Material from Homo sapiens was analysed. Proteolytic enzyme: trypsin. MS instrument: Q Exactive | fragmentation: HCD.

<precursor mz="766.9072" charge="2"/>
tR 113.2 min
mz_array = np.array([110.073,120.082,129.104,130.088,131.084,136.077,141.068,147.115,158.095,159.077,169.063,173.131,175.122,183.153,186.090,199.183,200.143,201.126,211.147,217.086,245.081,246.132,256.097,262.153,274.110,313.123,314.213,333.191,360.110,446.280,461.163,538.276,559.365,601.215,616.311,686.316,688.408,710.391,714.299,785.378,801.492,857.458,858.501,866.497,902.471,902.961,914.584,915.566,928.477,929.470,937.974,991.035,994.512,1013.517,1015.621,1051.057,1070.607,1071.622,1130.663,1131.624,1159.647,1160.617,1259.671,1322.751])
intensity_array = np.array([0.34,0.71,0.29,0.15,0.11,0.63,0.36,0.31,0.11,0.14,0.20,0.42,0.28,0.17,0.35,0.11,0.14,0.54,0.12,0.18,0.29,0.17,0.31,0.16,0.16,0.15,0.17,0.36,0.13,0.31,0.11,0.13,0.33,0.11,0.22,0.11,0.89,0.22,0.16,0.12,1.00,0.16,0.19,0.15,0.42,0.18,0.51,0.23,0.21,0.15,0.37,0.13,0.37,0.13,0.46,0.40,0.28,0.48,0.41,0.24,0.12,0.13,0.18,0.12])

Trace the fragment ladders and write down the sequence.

The neutral mass of the precursor (m/z 766.9072, 2+) is 1531.800 Da.

Starting from water plus a proton (19.018), the y series reads from the C-terminus:
y1 175.122: +156.104 = R
y2 262.153: +87.031 = S
y3 333.191: +71.038 = A
y4 446.280: +113.089 = L/I
y5 559.365: +113.085 = L/I
y6 688.408: +129.043 = E
y7 801.492: +113.084 = L/I
y8 914.584: +113.092 = L/I
y9 1015.621: +101.037 = T
y10 1130.663: +115.042 = D
End of the y ladder to MH+: 402.14 = a gap of unknown composition

For the b series, read from the N-terminus and start from a proton (1.007):
b2 159.077: +158.070 = a gap, perhaps A + S, or G + T
b3 274.110: +115.033 = D

Between the cleavages of b 274.110 and y 1130.663, by the precursor mass: 129.04 = E

These steps get as far as <158.070>DEDTLLELLASR, leaving the gaps open. L stands for leucine or isoleucine, which have the same mass.

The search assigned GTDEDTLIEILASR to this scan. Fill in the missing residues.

GT weighs 158.069, for the gap of 158.070.
Its calculated mass is 1531.773 Da, and the precursor gives 1531.800.

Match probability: 99%
Identified fragments: y1 at 175.122; y2 at 262.153; y3 at 333.191; y4 at 446.280; y5 at 559.365; y6 at 688.408; y7 at 801.492; y8 at 914.584; y9 at 1015.621; y10 at 1130.663; y11 at 1259.671; b2 at 159.077; b3 at 274.110; y1-NH3 at 158.095; b2-H2O at 141.068; b3-H2O at 256.097; b6-H2O at 601.215; b7-H2O at 714.299; a2 at 131.084; internal-DED at 360.110